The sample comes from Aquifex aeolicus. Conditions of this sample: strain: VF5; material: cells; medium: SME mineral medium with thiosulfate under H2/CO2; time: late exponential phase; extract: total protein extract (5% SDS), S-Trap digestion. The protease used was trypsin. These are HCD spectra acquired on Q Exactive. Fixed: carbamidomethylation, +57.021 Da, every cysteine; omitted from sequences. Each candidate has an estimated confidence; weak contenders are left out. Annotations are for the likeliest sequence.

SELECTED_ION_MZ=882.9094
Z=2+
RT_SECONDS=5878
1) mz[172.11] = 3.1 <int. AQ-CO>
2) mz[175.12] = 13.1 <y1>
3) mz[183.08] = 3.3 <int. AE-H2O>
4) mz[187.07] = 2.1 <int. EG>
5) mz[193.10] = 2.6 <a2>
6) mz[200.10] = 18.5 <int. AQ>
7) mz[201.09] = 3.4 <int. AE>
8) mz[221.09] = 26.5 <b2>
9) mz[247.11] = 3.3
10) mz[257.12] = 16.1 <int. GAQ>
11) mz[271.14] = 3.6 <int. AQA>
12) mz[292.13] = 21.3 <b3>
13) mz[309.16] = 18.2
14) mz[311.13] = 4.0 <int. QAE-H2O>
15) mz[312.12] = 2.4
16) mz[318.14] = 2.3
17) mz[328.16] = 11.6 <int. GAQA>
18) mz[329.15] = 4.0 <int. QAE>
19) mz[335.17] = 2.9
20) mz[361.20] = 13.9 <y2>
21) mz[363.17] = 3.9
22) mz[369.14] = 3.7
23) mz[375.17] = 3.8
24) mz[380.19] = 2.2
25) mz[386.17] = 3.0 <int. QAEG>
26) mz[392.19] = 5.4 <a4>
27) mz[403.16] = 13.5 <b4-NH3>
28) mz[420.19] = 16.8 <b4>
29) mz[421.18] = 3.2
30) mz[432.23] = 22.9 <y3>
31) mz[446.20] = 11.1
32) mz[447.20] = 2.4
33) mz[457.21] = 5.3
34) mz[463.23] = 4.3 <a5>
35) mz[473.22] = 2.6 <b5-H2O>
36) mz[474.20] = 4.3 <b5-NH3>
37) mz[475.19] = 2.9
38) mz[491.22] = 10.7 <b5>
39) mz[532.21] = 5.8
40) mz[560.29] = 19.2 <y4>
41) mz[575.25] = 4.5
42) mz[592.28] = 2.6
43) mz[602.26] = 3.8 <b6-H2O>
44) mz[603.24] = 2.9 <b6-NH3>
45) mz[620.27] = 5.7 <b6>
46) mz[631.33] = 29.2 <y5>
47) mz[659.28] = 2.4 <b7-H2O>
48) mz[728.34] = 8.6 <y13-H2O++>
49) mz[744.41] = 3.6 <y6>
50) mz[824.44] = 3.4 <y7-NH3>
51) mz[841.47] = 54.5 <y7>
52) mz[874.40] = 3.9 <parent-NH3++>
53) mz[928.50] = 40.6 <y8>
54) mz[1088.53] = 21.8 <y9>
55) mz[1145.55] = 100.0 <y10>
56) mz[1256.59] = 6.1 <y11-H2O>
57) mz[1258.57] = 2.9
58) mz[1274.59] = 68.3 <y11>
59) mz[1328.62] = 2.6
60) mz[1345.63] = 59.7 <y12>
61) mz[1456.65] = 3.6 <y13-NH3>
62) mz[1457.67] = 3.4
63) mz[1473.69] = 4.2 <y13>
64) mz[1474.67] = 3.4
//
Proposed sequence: YGAQAEGCSPIAQAWR, probability 99%
Modified residues: only the fixed ones
Calculated mass: 1763.8050 Da
Explained intensity: 88%
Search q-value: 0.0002
Protein: Threonine synthase (thrC1, O66864)
Location: 265-280
Organism: Aquifex aeolicus
Neutral mass: 1763.804 Da